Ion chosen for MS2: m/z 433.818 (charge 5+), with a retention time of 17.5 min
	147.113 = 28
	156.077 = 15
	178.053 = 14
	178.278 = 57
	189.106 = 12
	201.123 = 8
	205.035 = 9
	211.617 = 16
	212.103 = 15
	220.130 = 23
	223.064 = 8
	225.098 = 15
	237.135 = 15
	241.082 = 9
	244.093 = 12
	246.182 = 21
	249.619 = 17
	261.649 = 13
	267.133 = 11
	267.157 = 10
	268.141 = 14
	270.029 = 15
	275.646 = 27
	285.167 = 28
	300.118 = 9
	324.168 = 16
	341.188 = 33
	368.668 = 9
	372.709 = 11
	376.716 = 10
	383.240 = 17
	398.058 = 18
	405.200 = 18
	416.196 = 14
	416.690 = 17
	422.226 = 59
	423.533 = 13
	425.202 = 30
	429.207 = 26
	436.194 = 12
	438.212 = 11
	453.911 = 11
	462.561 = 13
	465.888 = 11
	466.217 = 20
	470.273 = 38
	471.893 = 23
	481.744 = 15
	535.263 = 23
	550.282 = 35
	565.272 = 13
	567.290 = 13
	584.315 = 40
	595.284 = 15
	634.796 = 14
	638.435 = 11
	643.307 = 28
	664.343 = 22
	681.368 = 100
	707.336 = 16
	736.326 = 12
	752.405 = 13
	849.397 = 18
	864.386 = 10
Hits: {"QRHQPSDLHADQAPNSHVK": "99%"}
Molecular formula: C90H141N33O30
Matched intensity: 70%
Cleavages seen: 13 of 18
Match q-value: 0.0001
From protein: Intermembrane lipid transfer protein VPS13B (VPS13B, Q7Z7G8)
Location: 3836-3854
Organism: Homo sapiens
Order taken from the database: Q1-R2, P5-D7, H9-D11
Fragment assignments:
147.113,y1
211.617,b3++
212.103,PN internal
225.098,SH internal
237.135,HV internal
244.093,DQ internal
246.182,y2
267.133,b4-NH3++
267.157,b2-H2O
268.141,b2-NH3
275.646,b4++
285.167,b2
300.118,PSD internal
324.168,SHV internal
341.188,y6++
383.240,y3
405.200,b3-NH3
416.196,b7-H2O++
416.690,b7-NH3++
422.226,b3
425.202,b7++
429.207,b11+++
436.194,PNSH internal
438.212,NSHV internal
470.273,y4
471.893,b12+++
481.744,b8++
535.263,PNSHV internal
550.282,b4
567.290,y5-NH3
584.315,y5
634.796,b11-NH3++
643.307,b11++
664.343,y6-NH3
681.368,y6
707.336,b12++
752.405,y7
849.397,b7

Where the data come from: Species listed for the study: Homo sapiens and Mus musculus. Sample details: genotype: JMJD5 wild type. Proteolysis was carried out with trypsin. The instrument was Orbitrap Fusion Lumos, and the fragmentation method was HCD.